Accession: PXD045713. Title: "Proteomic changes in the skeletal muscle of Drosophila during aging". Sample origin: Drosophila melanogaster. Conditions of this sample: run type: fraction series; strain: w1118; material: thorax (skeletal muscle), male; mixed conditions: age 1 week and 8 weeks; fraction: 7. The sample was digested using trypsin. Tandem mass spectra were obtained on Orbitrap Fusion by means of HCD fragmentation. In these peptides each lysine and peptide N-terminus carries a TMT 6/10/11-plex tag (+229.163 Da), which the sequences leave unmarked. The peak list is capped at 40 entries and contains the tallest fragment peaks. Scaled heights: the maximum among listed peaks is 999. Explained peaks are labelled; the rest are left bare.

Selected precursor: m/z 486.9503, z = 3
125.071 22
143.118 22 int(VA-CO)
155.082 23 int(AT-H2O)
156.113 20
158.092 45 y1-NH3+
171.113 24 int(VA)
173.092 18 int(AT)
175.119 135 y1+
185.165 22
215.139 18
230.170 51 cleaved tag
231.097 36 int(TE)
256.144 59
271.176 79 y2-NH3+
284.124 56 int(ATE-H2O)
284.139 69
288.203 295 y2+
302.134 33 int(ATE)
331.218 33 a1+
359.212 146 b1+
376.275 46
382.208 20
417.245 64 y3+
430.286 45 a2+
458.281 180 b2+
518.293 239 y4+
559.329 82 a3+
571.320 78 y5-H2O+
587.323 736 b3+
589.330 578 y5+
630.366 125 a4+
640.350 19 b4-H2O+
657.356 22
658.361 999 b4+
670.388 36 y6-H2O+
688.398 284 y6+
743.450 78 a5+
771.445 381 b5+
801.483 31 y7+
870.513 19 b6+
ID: EVEALVATEIR - almost certain, 99%
Modifications: only the fixed ones | Elemental formula: C61[13C]4H112N15[15N]O21 | Precursor error: -0.1 ppm | Matched intensity: 94% | Backbone bonds with an ion: 10 of 10 | Protein's organism: Drosophila melanogaster | Order not shown by the fragments: none